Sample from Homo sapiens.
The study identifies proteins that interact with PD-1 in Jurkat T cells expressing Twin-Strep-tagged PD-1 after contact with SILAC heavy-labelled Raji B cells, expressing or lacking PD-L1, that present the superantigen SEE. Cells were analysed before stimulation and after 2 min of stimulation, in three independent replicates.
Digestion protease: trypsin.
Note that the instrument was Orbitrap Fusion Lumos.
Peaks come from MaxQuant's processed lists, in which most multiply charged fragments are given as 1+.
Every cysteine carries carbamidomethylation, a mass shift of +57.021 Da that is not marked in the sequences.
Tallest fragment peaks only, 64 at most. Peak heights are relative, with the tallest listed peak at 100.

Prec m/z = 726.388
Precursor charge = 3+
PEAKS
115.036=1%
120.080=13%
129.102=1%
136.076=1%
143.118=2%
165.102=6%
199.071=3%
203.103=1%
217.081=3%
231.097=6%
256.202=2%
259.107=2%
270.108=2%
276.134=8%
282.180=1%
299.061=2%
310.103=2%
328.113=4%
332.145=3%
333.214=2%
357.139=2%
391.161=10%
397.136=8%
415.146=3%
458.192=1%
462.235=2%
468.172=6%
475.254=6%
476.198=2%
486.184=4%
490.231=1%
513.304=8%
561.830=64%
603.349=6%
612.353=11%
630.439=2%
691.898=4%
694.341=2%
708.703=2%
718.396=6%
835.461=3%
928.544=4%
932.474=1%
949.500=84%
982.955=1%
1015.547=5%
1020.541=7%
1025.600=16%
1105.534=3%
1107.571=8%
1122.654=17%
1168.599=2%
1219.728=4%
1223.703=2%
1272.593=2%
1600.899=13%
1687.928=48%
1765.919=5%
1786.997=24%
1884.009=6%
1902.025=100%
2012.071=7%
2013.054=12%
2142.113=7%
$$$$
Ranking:
- FQDVSFAYPNR[Label:13C(6)15N(4)]PDR[Label:13C(6)15N(4)]PVLK[Label:13C(6)15N(2)] (99%)
Matched intensity: 44% | Backbone bonds with an ion: 8 of 17 | Organism: Homo sapiens | Order not fixed by the main ion series: F6-A7, P9-D13, R14-K18
Interpreted peaks: y5+ = 630.44 | y10+ = 1219.73 | y11++ = 691.90 | y13+ = 1600.90 | y14+ = 1687.93 | y15+ = 1787.00 | y16+ = 1902.03 | y17++ = 1015.55 | b2+ = 276.13 | b3+ = 391.16 | b4+ = 490.23 | y14-H2O++ = 835.46 | y16-H2O+ = 1884.01 | y17-H2O+ = 2012.07 | y17-NH3+ = 2013.05 | b2-NH3+ = 259.11 | a4+ = 462.24 | immonium F = 120.08 | immonium Y = 136.08